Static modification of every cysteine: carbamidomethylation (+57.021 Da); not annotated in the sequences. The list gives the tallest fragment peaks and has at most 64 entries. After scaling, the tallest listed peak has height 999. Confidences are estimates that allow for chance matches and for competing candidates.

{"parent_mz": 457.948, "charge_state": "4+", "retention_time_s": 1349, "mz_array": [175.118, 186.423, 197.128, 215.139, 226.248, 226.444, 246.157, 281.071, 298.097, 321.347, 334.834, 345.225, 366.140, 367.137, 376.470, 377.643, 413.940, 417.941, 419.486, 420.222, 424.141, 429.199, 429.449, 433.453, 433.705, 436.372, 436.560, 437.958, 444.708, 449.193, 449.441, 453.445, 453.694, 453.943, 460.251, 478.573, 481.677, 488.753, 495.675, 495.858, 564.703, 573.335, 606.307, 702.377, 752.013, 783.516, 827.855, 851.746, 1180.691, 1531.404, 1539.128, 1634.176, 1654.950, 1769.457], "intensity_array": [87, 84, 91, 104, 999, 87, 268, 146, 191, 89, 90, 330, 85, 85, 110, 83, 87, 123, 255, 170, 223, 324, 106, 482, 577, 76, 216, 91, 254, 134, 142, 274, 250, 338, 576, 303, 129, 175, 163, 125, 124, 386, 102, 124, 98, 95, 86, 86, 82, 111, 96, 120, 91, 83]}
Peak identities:
175.118 y1+
246.157 y2+
345.225 y3+
460.251 y4+
573.335 y5+
702.377 y6+
420.222 y7++
488.753 y8++
436.560 y11+++
417.941 y14++++
298.097 b2+
495.675 b8++
376.470 b9+++
419.486 b10+++
424.141 b4-H3PO4+
433.453 p-H3PO4++++
453.445 p-H2O++++
453.694 p-NH3++++
433.705 p-H3PO4++++ isotope
453.943 p-NH3++++ isotope
Best hit: CHGS(ph)PPHHHELDVAR
P(correct): 99%
Modifications: phosphorylation on S4 | Calculated monoisotopic mass: 1827.7625 Da | Share of listed intensity explained: 52% | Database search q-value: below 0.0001 | Stretches of unproven order: G3-S4, P5-H7

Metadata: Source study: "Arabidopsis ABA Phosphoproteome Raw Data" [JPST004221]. The sample was taken from Arabidopsis thaliana. Recorded for this sample: strain: Col-0; genotype: wild type; material: root; treatment: abscisic acid (ABA); dose: 50 µM; time: 0 min; extract: phosphopeptide enrichment (HAMMOC). Enzyme used for proteolysis: trypsin. Instrument = Q Exactive; fragmentation = HCD.